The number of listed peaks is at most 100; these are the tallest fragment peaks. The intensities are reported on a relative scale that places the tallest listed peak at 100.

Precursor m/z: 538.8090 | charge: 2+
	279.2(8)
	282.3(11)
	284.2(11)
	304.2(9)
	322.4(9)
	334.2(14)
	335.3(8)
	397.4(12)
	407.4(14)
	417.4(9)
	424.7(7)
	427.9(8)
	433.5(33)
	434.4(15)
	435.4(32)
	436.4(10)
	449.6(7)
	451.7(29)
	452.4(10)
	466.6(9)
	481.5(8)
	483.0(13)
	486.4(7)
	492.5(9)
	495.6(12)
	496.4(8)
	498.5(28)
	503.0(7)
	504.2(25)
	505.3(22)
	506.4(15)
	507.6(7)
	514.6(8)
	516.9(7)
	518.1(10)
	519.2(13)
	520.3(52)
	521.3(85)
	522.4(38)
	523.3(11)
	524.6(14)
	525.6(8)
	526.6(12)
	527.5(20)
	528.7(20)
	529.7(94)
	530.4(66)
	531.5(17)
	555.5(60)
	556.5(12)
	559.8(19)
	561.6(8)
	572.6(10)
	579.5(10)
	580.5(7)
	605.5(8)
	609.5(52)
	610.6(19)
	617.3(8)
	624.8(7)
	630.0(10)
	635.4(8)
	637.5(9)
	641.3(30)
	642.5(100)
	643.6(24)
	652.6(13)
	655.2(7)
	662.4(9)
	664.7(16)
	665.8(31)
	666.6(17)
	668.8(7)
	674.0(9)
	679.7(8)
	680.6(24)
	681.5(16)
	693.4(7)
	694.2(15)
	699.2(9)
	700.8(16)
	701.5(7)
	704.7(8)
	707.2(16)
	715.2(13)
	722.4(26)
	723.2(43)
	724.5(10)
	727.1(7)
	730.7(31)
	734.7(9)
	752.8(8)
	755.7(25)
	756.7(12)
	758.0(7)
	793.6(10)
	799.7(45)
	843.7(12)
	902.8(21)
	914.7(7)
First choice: SSFLSGPILR - secure, 99%
Modifications: none
Error: +0.8 ppm
Intensity explained: 25%
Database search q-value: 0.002
Observed mass: 1075.603 Da
Stretches of unproven order: S2-F3, P7-R10
Peaks accounted for: 498.5 (y(4)), 555.5 (y(5)), 642.5 (y(6)), 755.7 (y(7)), 495.6 (y(9) 2+), 435.4 (b(4)), 579.5 (b(6)), 481.5 (y(4)-NH3), 304.2 (b(3)-H2O), 417.4 (b(4)-H2O), 529.7 (precursor-H2O 2+), 436.4 (b(4) isotope), 556.5 (y(5) isotope), 643.6 (y(6) isotope), 756.7 (y(7) isotope)

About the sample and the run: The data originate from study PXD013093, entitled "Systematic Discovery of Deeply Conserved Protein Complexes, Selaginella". Organism: Selaginella moellendorffii. Digestion: trypsin. Instrument: Orbitrap Fusion Lumos. Fragments were measured at unit resolution, so match them within 0.5 m/z.